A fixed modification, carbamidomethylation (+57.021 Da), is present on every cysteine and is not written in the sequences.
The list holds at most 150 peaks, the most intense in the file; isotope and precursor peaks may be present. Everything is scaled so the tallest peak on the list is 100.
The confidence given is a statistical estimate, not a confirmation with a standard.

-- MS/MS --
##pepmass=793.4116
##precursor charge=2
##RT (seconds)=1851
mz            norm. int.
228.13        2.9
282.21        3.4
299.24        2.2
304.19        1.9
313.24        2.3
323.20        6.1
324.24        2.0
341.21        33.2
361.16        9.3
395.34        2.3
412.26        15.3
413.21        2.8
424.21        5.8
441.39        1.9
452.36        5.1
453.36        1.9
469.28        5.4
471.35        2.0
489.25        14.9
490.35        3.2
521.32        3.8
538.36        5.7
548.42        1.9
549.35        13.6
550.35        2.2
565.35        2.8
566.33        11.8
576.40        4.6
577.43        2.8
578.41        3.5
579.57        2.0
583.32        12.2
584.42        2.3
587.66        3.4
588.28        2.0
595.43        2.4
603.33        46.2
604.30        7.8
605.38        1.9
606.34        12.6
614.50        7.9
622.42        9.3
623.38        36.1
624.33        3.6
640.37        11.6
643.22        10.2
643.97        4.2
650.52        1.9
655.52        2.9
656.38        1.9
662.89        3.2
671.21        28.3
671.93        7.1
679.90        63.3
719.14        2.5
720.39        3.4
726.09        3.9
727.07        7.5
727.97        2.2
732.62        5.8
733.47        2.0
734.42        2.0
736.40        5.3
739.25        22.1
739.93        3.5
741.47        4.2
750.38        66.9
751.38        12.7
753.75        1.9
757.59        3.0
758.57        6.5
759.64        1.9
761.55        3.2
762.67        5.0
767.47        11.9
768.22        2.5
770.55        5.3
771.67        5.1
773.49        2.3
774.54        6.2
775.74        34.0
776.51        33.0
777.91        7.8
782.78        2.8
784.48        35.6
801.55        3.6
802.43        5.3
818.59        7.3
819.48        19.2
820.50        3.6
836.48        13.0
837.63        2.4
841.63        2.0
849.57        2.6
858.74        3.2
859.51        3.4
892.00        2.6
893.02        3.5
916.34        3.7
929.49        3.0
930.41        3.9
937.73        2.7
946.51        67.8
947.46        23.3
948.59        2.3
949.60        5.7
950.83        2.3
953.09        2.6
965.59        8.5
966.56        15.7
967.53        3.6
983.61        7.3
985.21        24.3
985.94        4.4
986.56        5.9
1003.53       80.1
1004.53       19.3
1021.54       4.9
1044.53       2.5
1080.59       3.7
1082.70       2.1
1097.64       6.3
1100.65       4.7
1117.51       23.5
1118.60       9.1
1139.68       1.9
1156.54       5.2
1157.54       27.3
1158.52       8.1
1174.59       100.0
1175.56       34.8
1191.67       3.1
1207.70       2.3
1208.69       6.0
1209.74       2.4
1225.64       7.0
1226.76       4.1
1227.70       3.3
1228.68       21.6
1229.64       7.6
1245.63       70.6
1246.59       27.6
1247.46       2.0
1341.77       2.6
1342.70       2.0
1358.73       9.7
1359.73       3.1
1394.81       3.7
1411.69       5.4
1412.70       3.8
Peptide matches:
- NLLAGNGPVFNQGER - confident, 99%
Elemental formula: C68H108N22O22 | Theoretical neutral mass: 1584.8009 Da | Error: +4.9 ppm | Matched intensity: 70% | From protein: Terminal beta-(1->2)-arabinofuranosyltransferase (aftB, O53582) | Residues: 40-54 | Taxon: Mycobacterium tuberculosis | Neutral mass: 1584.809 Da
Assigned peaks: b2 at 228.13, y2 at 304.19, a3 at 313.24, b3-H2O at 323.20, b3 at 341.21, y3 at 361.16, b4-NH3 at 395.34, b4 at 412.26, b4 M+1 at 413.21, b5-NH3 at 452.36, b5-NH3 M+1 at 453.36, b5 at 469.28, y4 at 489.25, y4 M+1 at 490.35, b6-H2O at 565.35, b6-NH3 at 566.33, b6 at 583.32, b6 M+1 at 584.42, y5 at 603.33, y5 M+1 at 604.30, b7-H2O at 622.42, y12++ or b7-NH3 at 623.38, b7 at 640.37, y13++ at 679.90, b8-NH3 at 720.39, y6 at 750.38, y6 M+1 at 751.38, parent-H2O++ at 784.48, b9-NH3 at 819.48, b9-NH3 M+1 at 820.50, b9 at 836.48, b9 M+1 at 837.63, y8-NH3 at 929.49, y8 at 946.51, y8 M+1 at 947.46, b10-H2O at 965.59, b10-NH3 at 966.56, b10-NH3 M+1 at 967.53, b10 at 983.61, y9 at 1003.53, y9 M+1 at 1004.53, b11-NH3 at 1080.59, b11 at 1097.64, y10 at 1117.51, y10 M+1 at 1118.60, y11-H2O at 1156.54, y11-NH3 at 1157.54, y11-NH3 M+1 at 1158.52, y11 at 1174.59, y11 M+1 at 1175.56, b12-H2O at 1207.70, b12-NH3 at 1208.69, b12-NH3 M+1 at 1209.74, b12 at 1225.64, b12 M+1 at 1226.76, y12-NH3 at 1228.68, y12-NH3 M+1 at 1229.64, y12 at 1245.63, y12 M+1 at 1246.59, y13 at 1358.73, y13 M+1 at 1359.73, b14 at 1411.69, b14 M+1 at 1412.70

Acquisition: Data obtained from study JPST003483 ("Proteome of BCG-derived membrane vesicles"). Species sampled: Mycobacterium tuberculosis variant bovis BCG. Conditions of this sample: strain: BCG; material: membrane vesicles; extract: SDS-PAGE in-gel tryptic digest. Protease: trypsin. Acquisition was done on LTQ Orbitrap Velos Pro. Fragment tolerance: 0.5 m/z.